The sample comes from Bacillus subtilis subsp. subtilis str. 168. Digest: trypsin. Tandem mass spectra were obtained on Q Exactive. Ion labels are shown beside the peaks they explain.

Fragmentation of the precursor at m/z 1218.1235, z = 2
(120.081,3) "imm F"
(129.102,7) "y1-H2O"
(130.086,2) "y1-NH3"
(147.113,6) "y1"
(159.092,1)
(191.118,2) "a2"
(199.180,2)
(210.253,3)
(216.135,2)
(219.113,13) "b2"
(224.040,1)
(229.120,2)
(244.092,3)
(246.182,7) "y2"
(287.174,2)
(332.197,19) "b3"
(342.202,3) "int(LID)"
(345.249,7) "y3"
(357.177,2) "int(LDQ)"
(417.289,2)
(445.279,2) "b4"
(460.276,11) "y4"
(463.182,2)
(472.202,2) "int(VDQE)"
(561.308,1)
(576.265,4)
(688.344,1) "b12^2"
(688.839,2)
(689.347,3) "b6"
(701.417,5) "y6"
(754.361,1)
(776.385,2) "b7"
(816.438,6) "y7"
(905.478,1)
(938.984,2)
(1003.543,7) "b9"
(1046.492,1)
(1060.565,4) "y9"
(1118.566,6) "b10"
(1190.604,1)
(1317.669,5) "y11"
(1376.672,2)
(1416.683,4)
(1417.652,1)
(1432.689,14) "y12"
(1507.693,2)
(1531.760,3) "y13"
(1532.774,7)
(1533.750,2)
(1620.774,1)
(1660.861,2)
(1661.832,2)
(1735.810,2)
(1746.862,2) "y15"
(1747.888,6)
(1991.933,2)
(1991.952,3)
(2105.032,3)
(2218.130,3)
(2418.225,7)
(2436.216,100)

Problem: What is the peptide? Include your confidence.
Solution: FALIDESKVDQEMLDQIDVVK
P(correct): 99%